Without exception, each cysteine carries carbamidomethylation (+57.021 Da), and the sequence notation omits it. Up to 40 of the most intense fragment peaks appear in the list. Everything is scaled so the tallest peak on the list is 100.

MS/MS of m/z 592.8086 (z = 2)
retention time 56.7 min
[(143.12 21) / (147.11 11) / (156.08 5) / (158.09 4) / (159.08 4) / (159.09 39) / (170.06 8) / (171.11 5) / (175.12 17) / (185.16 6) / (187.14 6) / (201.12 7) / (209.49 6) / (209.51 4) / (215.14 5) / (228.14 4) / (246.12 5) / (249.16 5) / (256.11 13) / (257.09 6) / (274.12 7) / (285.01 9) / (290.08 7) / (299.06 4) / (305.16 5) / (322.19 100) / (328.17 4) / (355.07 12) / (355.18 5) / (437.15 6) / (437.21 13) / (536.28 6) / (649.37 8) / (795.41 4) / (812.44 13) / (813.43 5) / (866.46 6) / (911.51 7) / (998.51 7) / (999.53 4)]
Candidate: WSVYLVN[Deamidated]FR (confidence 99%)
PTMs: deamidation on N7; Formula: C58H81N13O14; Precursor mass error: +0.0 ppm; Bonds covered: 7 of 8; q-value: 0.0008; Protein match: Prostate and testis expressed protein 1 (PATE1, Q8WXA2); Residues: 106-114; Precursor neutral mass: 1183.603 Da
Peak annotations: 158.09 (y1-NH3+); 159.09 (immonium W); 175.12 (y1+); 246.12 (a2+); 256.11 (b2-H2O+); 274.12 (b2+); 305.16 (y2-NH3+); 322.19 (y2+); 355.18 (b3-H2O+); 437.21 (y3+); 536.28 (y4+); 649.37 (y5+); 795.41 (y6-NH3+); 812.44 (y6+); 911.51 (y7+)

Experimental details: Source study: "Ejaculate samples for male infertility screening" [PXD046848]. The sample comes from Homo sapiens. The sample: material: whole ejaculate; clinical group: healthy normozoospermic fertile. Digestion was done with trypsin. What were the spectra measured on? Q Exactive HF.